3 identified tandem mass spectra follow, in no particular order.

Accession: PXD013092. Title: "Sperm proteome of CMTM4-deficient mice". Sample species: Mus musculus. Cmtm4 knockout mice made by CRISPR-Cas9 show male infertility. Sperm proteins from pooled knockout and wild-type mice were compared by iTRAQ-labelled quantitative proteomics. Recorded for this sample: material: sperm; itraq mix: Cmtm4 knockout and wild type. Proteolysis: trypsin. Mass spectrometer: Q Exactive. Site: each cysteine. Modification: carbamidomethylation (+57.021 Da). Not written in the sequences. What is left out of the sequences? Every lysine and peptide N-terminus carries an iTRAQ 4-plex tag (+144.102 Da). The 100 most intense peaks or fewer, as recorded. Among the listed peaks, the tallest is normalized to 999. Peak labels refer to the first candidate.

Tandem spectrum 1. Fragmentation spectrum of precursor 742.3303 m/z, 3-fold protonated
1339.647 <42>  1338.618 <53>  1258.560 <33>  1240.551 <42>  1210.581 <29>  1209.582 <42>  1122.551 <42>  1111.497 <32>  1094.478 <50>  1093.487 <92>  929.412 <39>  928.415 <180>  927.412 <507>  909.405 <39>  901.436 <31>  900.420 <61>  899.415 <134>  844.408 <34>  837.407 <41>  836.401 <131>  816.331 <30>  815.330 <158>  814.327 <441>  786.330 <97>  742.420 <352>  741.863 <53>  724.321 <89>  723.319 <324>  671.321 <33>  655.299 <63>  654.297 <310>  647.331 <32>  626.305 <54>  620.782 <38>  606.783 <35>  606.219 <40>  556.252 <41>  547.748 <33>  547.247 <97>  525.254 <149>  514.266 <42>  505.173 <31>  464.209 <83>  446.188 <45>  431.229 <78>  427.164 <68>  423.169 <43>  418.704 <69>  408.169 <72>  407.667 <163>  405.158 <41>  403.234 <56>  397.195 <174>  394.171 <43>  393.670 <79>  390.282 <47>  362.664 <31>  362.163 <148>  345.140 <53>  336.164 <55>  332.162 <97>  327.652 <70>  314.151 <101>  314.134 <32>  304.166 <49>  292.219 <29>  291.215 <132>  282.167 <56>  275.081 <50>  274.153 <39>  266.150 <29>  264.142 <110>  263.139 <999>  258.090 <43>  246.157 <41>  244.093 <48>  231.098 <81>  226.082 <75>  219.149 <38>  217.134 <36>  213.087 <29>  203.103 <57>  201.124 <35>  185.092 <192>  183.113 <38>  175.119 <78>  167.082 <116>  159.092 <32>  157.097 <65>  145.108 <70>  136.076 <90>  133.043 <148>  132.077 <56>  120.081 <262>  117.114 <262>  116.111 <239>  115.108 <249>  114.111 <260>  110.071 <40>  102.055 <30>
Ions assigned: 263.139 y2, 423.169 y3, 282.167 b1, 397.195 b2, 525.254 b3, 654.297 b4, 327.652 b4 2+, 814.327 b5, 407.667 b5 2+, 927.412 b6, 464.209 b6 2+, 1111.497 b8, 556.252 b8 2+, 1258.560 b9, 405.158 y3-H2O, 909.405 b6-H2O, 1093.487 b8-H2O, 547.247 b8-H2O 2+, 1240.551 b9-H2O, 620.782 b9-H2O 2+, 626.305 a4, 786.330 a5, 899.415 a6, 157.097 internal PS-CO, 167.082 internal PS-H2O, 183.113 internal VT-H2O, 185.092 internal PS, 201.124 internal VT, 203.103 internal TT, 213.087 internal TE-H2O, 231.098 internal TE, 244.093 internal DQ, 258.090 internal CP, 275.081 internal NC, 314.151 internal PSF-H2O, 332.162 internal PSF, 345.140 internal TEN, 431.229 internal PSFV, 446.188 internal TTEN, 505.173 internal TENC, 102.055 imm. E, 110.071 imm. H, 120.081 imm. F, 133.043 imm. C(cam), 145.108 whole tag, 114.111 reporter, 115.108 reporter, 116.111 reporter, 117.114 reporter, 264.142 y2 M+1, 408.169 b5 2+ M+1, 547.748 b8-H2O 2+ M+1, 655.299 b4 M+1, 815.330 b5 M+1, 816.331 b5 M+2, 900.420 a6 M+1, 928.415 b6 M+1, 929.412 b6 M+2
Proposed sequence: HDQECLPSFVTTENCPF
How sure: near certain, 99%
Monoisotopic mass: 2223.9687 Da
Mass error: +0.2 ppm
Order taken from the database: P7-S8, V10-N14, P16-F17

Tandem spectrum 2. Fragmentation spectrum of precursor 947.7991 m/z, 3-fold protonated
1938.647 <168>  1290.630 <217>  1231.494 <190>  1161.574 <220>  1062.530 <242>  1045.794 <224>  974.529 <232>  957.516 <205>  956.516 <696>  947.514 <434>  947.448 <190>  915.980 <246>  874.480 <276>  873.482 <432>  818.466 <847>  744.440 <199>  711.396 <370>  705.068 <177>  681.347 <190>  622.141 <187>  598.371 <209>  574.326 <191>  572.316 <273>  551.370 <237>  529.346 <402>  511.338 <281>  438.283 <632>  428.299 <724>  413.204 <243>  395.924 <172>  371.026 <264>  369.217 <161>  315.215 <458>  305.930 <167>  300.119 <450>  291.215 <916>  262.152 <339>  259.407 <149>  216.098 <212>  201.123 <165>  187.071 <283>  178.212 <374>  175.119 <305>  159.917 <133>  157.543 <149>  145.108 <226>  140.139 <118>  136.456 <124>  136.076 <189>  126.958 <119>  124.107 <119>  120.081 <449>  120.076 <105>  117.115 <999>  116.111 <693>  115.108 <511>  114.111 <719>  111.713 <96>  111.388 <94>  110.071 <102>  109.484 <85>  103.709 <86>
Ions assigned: 291.215 y1, 438.283 y2, 551.370 y3, 711.396 y4, 315.215 b2, 428.299 b3, 529.346 b4, 744.440 b6, 873.482 b7, 974.529 b8, 511.338 b4-H2O, 598.371 b5-H2O, 956.516 b8-H2O, 216.098 internal SQ, 120.081 imm. F, 145.108 whole tag, 114.111 reporter, 115.108 reporter, 116.111 reporter, 117.115 reporter, 874.480 b7 M+1, 957.516 b8-H2O M+1
Proposed sequence: AVLTSQETLFGGSDCTGNFCLFK as its M+1 isotope
How sure: near certain, 98%
Monoisotopic mass: 2839.3764 Da
Order taken from the database: A1-V2, S5-Q6, L9-F19

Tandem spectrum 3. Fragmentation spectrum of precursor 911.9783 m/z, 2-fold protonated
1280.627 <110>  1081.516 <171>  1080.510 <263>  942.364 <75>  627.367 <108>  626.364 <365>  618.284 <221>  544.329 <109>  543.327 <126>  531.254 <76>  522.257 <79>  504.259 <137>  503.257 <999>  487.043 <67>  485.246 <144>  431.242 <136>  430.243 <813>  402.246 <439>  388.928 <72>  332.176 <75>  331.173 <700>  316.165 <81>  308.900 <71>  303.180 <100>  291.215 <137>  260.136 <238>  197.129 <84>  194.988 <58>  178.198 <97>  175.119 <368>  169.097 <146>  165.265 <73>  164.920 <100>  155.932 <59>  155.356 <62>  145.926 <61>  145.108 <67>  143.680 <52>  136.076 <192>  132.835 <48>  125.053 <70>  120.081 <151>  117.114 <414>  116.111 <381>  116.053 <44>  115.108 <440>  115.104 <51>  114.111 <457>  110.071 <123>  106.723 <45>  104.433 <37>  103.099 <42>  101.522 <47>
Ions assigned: 175.119 y1, 503.257 y4, 618.284 y5, 1080.510 y9, 1280.627 y11, 260.136 b1, 331.173 b2, 430.243 b3, 543.327 b4, 485.246 y4-H2O, 626.364 b5-H2O, 303.180 a2, 402.246 a3, 169.097 internal PA, 197.129 internal VP, 316.165 internal PAF, 120.081 imm. F, 145.108 whole tag, 114.111 reporter, 115.104 reporter, 115.108 reporter, 116.111 reporter, 117.114 reporter, 332.176 b2 M+1, 431.242 b3 M+1, 504.259 y4 M+1, 627.367 b5-H2O M+1, 1081.516 y9 M+1
Proposed sequence: DAVITVPAFFN[Deamidated]QAER
How sure: near certain, 99%
Monoisotopic mass: 1821.9383 Da
Mass error: +2.1 ppm
Order taken from the database: T5-V6, P7-F10, Q12-E14